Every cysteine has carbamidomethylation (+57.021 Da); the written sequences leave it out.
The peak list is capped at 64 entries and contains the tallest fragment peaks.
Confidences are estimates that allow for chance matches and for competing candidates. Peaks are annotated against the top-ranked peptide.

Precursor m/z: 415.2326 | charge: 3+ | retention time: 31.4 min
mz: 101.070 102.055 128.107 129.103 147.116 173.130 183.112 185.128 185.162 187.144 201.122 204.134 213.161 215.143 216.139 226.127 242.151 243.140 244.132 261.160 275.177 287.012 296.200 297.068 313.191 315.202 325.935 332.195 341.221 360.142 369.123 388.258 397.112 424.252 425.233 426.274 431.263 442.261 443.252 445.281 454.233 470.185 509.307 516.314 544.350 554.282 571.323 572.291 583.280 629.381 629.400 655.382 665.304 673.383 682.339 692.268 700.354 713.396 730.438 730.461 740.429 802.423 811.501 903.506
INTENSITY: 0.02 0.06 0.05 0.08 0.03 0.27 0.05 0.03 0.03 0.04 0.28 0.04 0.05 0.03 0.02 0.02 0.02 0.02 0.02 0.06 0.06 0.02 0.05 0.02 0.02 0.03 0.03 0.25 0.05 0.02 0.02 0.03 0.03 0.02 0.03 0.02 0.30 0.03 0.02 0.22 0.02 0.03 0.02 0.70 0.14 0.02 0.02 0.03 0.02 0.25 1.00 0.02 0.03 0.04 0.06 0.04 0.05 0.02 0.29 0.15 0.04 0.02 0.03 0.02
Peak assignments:
147.116: y1 +K
261.160: y2 +N
332.195: y3 +A
431.263: y4 +V
216.139: y4++
544.350: y5 +L
673.383: y6 +E
802.423: y7 +E
213.161: b2 +VL
341.221: b3 +Q
442.261: b4 +T
700.354: b6 +EE
129.103: y1-H2O
244.132: y2-NH3
655.382: y6-H2O
424.252: b4-H2O
425.233: b4-NH3
554.282: b5-NH3
682.339: b6-H2O
185.162: a2
360.142: internal-TEE
102.055: E immonium
Proposed peptides:
- VLQTEELVANK, 99%
Chemical formula: C54H94N14O19 | Theoretical neutral mass: 1242.6820 Da | Precursor mass error: -4.8 ppm | Explained intensity: 25% | Cleavages seen: 9 of 10 | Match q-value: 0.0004 | Precursor neutral mass: 1242.676 Da

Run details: The study's record names Pan troglodytes and Pongo pygmaeus. Proteolysis: trypsin. Spectra were acquired on Orbitrap Fusion.